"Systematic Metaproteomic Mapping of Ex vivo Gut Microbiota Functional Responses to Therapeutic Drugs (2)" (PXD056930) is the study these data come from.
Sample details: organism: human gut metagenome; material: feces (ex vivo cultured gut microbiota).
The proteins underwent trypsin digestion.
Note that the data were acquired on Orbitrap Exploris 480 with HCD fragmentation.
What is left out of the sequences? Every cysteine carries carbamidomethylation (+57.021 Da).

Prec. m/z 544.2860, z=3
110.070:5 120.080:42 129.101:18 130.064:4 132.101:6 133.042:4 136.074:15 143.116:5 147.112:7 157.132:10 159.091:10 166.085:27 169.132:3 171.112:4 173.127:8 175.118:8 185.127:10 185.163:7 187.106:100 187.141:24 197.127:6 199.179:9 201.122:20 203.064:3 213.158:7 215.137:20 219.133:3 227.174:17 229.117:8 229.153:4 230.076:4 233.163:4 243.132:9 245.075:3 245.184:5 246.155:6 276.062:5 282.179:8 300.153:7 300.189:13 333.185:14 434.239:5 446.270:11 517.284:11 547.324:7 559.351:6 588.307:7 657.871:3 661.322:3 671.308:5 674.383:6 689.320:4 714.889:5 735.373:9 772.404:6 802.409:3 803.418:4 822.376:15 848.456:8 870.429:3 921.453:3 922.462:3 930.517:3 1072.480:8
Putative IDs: {"SN[Deamidated]NIRIEEDLLGTR": "fairly confident, 90%"}
Theoretical neutral mass: 1629.8322 Da
Peak labels: 175.118 is y1, 203.064 is b2, 333.185 is y3, 446.270 is y4, 559.351 is y5, 657.871 is y11++, 674.383 is y6, 714.889 is y12++, 772.404 is y13++, 803.418 is y7, 1072.480 is b9